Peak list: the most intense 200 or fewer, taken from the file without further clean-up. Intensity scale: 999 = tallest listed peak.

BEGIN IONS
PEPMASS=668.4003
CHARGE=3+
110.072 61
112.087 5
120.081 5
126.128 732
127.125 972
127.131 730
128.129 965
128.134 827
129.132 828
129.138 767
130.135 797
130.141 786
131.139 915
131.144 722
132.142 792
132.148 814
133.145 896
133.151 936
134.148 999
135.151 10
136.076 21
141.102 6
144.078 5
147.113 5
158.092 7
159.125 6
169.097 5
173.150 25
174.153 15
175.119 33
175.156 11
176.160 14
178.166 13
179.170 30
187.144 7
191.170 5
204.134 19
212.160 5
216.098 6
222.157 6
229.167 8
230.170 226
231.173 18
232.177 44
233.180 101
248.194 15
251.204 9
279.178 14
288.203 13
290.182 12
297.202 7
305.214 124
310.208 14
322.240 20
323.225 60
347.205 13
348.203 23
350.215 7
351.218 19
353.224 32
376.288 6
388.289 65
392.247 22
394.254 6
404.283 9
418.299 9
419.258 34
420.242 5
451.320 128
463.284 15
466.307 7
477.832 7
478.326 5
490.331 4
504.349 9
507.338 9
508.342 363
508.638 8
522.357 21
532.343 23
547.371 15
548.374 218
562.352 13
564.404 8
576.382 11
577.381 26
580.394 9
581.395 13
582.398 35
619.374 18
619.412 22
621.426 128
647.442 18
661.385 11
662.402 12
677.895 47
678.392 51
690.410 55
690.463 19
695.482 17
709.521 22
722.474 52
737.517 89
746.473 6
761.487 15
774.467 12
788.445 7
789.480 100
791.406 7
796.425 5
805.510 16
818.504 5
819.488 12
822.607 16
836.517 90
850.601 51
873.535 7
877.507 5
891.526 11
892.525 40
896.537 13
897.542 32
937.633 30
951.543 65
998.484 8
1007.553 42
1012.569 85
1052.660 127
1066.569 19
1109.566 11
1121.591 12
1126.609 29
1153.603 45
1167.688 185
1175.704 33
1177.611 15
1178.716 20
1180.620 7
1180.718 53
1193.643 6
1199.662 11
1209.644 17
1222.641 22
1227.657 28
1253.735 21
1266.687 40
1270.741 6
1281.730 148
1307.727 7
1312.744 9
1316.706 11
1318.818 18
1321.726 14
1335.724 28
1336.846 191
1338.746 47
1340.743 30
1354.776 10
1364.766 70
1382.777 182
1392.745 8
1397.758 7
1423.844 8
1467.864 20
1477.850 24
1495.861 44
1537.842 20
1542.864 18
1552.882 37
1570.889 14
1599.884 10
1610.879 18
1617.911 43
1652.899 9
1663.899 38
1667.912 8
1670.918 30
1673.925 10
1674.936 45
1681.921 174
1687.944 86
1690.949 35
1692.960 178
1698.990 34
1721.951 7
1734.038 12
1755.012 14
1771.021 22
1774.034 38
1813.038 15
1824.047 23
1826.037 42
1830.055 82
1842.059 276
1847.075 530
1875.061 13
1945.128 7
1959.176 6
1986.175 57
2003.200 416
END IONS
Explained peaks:
451.32,y1
508.34,y2
621.43,y3
722.47,y4
836.52,y5
951.54,y6
1066.57,y7
1153.60,y8
1266.69,y9
737.52,b1
850.60,b2
937.63,b3
1052.66,b4
1167.69,b5
1281.73,b6
1382.78,b7
1495.86,b8
1552.88,b9
490.33,y2-H2O
353.22,y4-NH3(2+)
818.50,y5-H2O
819.49,y5-NH3
1364.77,b7-H2O
1477.85,b8-H2O
709.52,a1
822.61,a2
1253.74,a6
1354.78,a7
1467.86,a8
662.40,p-H2O(3+)
2003.20,p
305.21,intact tag
126.13,reporter
127.13,reporter
127.13,reporter
128.13,reporter
128.13,reporter
129.13,reporter
129.14,reporter
130.14,reporter
130.14,reporter
131.14,reporter
131.14,reporter
132.14,reporter
132.15,reporter
133.15,reporter
133.15,reporter
134.15,reporter
135.15,reporter
Possible peptides:
#1 (+304.21)-K(+304.21)LSDDNTIGK(+304.21), 99%
Modifications: a TMTpro tag on the N-terminus, a TMTpro tag on K1 and a TMTpro tag on K10
Elemental formula: C69[13C]21H154N16[15N]6O27
Monoisotopic mass: 2002.1880 Da
Error: -4.5 ppm
Share of listed intensity explained: 77%
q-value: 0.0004
Measured neutral mass: 2002.179 Da

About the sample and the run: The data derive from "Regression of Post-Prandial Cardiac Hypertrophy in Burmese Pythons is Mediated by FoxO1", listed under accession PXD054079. This one is from Python bivittatus. Recorded for this sample: material: heart ventricle tissue; mixed: pooled feeding timepoints (TMT multiplex). The digesting enzyme was trypsin. Analysis was carried out on Q Exactive HF-X. Where isotope peaks gave a fragment's charge, it was converted to its singly charged m/z.